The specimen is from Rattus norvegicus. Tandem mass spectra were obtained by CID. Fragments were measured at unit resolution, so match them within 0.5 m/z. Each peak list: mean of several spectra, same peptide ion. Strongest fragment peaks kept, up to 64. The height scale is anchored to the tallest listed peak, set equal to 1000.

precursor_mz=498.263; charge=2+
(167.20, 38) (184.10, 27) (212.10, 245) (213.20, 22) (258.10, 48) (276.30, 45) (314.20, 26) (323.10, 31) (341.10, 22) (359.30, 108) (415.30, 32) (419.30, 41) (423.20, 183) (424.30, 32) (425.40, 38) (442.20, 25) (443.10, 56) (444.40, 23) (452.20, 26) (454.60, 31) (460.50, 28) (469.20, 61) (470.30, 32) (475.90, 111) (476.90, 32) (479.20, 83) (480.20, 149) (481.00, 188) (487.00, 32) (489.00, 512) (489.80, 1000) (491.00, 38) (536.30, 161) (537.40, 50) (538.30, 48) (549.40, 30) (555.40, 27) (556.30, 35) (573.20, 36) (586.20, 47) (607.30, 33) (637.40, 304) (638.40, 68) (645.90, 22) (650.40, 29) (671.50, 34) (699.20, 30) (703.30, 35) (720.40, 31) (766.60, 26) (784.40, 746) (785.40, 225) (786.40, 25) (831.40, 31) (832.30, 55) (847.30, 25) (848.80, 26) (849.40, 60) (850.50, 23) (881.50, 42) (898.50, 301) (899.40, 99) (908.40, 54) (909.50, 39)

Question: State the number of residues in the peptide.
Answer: 8 residues in total.

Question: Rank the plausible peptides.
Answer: PNFTLFEK (0.99)

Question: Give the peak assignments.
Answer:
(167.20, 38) [unknown] (184.10, 27) [a2] (212.10, 245) [b2] (213.20, 22) [unknown] (258.10, 48) [y2-18] (276.30, 45) [y2] (314.20, 26) [unknown] (323.10, 31) [unknown] (341.10, 22) [b3-18] (359.30, 108) [b3] (415.30, 32) [unknown] (419.30, 41) [unknown] (423.20, 183) [y3] (424.30, 32) [y3 M+1] (425.40, 38) [unknown] (442.20, 25) [b4-18] (443.10, 56) [b4-17] (444.40, 23) [unknown] (452.20, 26) [unknown] (454.60, 31) [unknown] (460.50, 28) [unknown] (469.20, 61) [unknown] (470.30, 32) [unknown] (475.90, 111) [unknown] (476.90, 32) [unknown] (479.20, 83) [unknown] (480.20, 149) [unknown] (481.00, 188) [unknown] (487.00, 32) [unknown] (489.00, 512) [precursor-18^2+] (489.80, 1000) [unknown] (491.00, 38) [unknown] (536.30, 161) [y4] (537.40, 50) [y4 M+1] (538.30, 48) [unknown] (549.40, 30) [unknown] (555.40, 27) [unknown] (556.30, 35) [b5-17] (573.20, 36) [b5] (586.20, 47) [unknown] (607.30, 33) [unknown] (637.40, 304) [y5] (638.40, 68) [y5 M+1] (645.90, 22) [unknown] (650.40, 29) [unknown] (671.50, 34) [unknown] (699.20, 30) [unknown] (703.30, 35) [b6-17] (720.40, 31) [b6] (766.60, 26) [unknown] (784.40, 746) [y6] (785.40, 225) [y6 M+1] (786.40, 25) [unknown] (831.40, 31) [b7-18] (832.30, 55) [b7-17] (847.30, 25) [unknown] (848.80, 26) [unknown] (849.40, 60) [b7] (850.50, 23) [b7 M+1] (881.50, 42) [y7-17] (898.50, 301) [y7] (899.40, 99) [y7 M+1] (908.40, 54) [unknown] (909.50, 39) [unknown]

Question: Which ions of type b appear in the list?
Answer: b2, b3, b5, b6 and b7.

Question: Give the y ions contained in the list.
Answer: y2, y3, y4, y5, y6 and y7.